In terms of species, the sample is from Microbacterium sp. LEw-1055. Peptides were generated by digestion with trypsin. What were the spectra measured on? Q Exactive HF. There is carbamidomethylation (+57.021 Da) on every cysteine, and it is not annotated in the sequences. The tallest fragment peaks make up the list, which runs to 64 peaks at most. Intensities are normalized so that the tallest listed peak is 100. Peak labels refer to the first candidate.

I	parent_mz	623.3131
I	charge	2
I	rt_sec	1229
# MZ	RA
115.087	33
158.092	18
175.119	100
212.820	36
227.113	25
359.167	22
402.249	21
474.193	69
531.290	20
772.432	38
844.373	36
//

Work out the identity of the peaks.
175.119: y(1) +R, 402.249: y(3) +VQ, 531.290: y(4) +E, 772.432: y(6) +LQ, 359.167: b(3) +SRD, 474.193: b(4) +D, 844.373: b(7) +LQE, 158.092: y(1)-NH3, 227.113: b(2)-NH3

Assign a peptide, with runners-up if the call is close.
SRDDLQEVQR - almost certain, 99%

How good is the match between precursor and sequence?
Theoretical m/z 623.3127; mass error +0.6 ppm.

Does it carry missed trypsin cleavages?
The chain stayed uncut after R2, which makes 1.

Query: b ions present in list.
b3, b4 and b7.